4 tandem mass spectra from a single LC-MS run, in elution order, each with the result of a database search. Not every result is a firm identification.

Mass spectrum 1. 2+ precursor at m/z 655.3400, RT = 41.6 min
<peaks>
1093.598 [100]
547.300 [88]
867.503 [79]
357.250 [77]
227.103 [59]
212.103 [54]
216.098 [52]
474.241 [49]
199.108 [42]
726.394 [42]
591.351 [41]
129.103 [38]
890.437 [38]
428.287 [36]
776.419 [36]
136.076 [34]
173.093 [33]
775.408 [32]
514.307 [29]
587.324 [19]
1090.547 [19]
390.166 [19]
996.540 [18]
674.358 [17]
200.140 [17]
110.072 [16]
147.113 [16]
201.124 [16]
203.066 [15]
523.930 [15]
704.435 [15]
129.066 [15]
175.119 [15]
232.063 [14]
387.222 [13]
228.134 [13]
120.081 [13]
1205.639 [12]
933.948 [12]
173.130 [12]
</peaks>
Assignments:
- y(1)-H2O, 129.103
- imm. Y, 136.076
- y(1), 147.113
- internal-PE-CO, 199.108
- internal-NP, 212.103
- b(2), 216.098
- internal-PE, 227.103
- y(3), 357.250
- internal-PEY, 390.166
- y(4), 428.287
- y(9)(2+), 547.300
- y(5), 591.351
- y(6), 704.435
- y(7), 867.503
- y(8), 996.540
- y(9), 1093.598
Proposed peptides:
  TNPEYIYAPLK with an M+1 precursor [leaning]
  TN[Deamidated]PEYIYAPLK [doubtful]
Protein match: NF-kappa-B-repressing factor (NKRF, O15226)

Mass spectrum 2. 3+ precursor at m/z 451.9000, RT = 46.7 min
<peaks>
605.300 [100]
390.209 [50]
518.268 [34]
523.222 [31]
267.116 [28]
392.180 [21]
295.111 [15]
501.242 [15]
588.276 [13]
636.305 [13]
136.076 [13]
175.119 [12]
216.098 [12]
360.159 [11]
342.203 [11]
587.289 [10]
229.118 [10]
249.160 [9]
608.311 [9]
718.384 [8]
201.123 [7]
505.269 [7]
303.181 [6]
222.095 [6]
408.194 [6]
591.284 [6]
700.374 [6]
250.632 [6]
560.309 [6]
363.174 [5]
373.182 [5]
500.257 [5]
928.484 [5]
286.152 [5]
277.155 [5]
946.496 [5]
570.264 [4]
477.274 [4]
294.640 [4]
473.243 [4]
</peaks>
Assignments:
- imm. Y, 136.076
- y(1), 175.119
- internal-LS, 201.123
- internal-SQ, 216.098
- internal-LD, 229.118
- internal-YL-CO, 249.160
- y(4)-H2O(2+), 250.632
- a(2), 267.116
- internal-YL, 277.155
- y(2)-NH3, 286.152
- y(5)-NH3(2+), 294.640
- b(2), 295.111
- y(2), 303.181
- internal-LDL, 342.203
- y(3)-NH3, 373.182
- y(3), 390.209
- internal-YLD, 392.180
- b(3), 408.194
- y(4)-H2O, 500.257
- y(4)-NH3, 501.242
- internal-YLDL, 505.269
- y(4), 518.268
- b(4), 523.222
- y(5)-H2O, 587.289
- y(5)-NH3, 588.276
- y(5), 605.300
- a(5), 608.311
- b(5), 636.305
- y(6)-H2O, 700.374
- y(6), 718.384
- y(8)-H2O, 928.484
- y(8), 946.496
Proposed peptides:
  MYLDLLSQSQR [confident]
Molecular formula: C58H96N16O19S | Calculated mass: 1352.6758 Da | Protein match: Regulator of G-protein signaling 8 (RGS8, P57771)

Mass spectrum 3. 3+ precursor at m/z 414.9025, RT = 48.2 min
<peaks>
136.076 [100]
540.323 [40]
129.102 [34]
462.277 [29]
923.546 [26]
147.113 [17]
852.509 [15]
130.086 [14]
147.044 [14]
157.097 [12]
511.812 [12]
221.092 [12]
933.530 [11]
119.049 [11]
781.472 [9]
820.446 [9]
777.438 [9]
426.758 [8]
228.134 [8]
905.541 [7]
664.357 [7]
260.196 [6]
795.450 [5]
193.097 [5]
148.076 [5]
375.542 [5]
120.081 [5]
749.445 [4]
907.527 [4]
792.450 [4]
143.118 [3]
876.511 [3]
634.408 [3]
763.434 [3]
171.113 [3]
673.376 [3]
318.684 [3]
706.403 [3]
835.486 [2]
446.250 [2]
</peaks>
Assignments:
- imm. F, 120.081
- y(1)-H2O, 129.102
- y(1)-NH3, 130.086
- imm. Y, 136.076
- internal-VA-CO, 143.118
- y(1), 147.113
- internal-GV, 157.097
- internal-VA, 171.113
- a(2), 193.097
- b(2), 221.092
- internal-GVA, 228.134
- y(2), 260.196
- y(7)(2+), 426.758
- internal-AAFR, 446.250
- y(8)(2+), 462.277
- y(9)(2+), 511.812
- y(10)(2+), 540.323
- y(5), 634.408
- y(6), 781.472
- y(7)-NH3, 835.486
- y(7), 852.509
- y(8), 923.546
Proposed peptides:
  YGVAAFRAFLK [fairly confident]
Molecular formula: C61H91N15O13 | Calculated mass: 1241.6921 Da | Protein match: Regulator of G-protein signaling 8 (RGS8, P57771)

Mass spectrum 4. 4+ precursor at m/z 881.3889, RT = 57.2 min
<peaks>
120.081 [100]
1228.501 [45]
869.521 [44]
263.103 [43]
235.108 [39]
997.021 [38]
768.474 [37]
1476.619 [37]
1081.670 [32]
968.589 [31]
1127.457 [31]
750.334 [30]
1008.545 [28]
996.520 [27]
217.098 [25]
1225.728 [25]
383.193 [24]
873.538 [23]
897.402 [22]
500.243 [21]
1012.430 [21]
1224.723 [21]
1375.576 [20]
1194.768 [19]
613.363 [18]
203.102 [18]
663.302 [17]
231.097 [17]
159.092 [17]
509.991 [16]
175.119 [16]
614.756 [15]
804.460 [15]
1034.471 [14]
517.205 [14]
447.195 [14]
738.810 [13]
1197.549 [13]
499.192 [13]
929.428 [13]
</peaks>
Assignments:
- imm. F, 120.081
- imm. W, 159.092
- y(1), 175.119
- a(2), 235.108
- b(2), 263.103
- y(4), 500.243
- y(10)(2+), 614.756
- y(5), 663.302
- y(12)(2+), 738.810
- y(6), 750.334
- y(7), 897.402
- y(24)(3+), 929.428
- y(8), 1012.430
- y(9), 1127.457
- y(10), 1228.501
- y(11), 1375.576
- y(12), 1476.619
Proposed peptides:
  FDSGSGWPSFHDVINSEAITFTDDFSYGMHR [fairly confident]
Molecular formula: C158H216N40O51S | Calculated mass: 3521.5259 Da | Protein match: Methionine-R-sulfoxide reductase B3 (MSRB3, Q8IXL7)

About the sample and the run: The analysed material came from Homo sapiens. The digest was prepared with trypsin. The method of fragmentation was HCD.